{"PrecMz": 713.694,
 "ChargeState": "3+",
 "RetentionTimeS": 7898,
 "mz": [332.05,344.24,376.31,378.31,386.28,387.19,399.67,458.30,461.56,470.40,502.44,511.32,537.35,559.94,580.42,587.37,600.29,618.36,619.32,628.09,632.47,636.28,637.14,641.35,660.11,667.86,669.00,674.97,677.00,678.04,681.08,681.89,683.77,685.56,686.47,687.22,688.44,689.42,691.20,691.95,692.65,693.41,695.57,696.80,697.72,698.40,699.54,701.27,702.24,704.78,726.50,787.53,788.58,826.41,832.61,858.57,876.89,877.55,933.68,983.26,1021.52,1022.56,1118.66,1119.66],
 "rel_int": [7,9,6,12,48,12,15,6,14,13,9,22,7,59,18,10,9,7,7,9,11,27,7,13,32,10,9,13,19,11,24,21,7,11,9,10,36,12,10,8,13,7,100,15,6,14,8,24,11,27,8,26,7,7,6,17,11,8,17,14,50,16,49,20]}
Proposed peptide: (tmt)-RPSANC(triox)DPYAVTEAIVR
Reliability: fair
Marked peaks: y4 (458.30) | y5 (587.37) | y6 (688.44) | y7 (787.53) | y8 (858.57) | y10 (1118.66) | b1 (386.28) | b5^2 (378.31) | b10^2 (677.00) | b11^2 (726.50) | b14^2 (876.89) | b15^2 (933.68) | b16^2 (983.26) | y12-H2O^2 (683.77) | b9-H2O^2 (632.47) | b10-H2O^2 (667.86) | b13-H2O^2 (832.61) | y9^2 or b7^2 (511.32) | b8^2 or y10^2 (559.94) | b4 or b9^2 (641.35) | b7 or y9 (1021.52) | b1 13C (387.19) | y6 13C (689.42) | y7 13C (788.58) | y10 13C (1119.66)

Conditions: Derived from Mus musculus. Enzymatic digestion was performed using trypsin. Setup: Orbitrap Fusion Lumos, CID. MS2 resolution: low (0.5 m/z tolerance).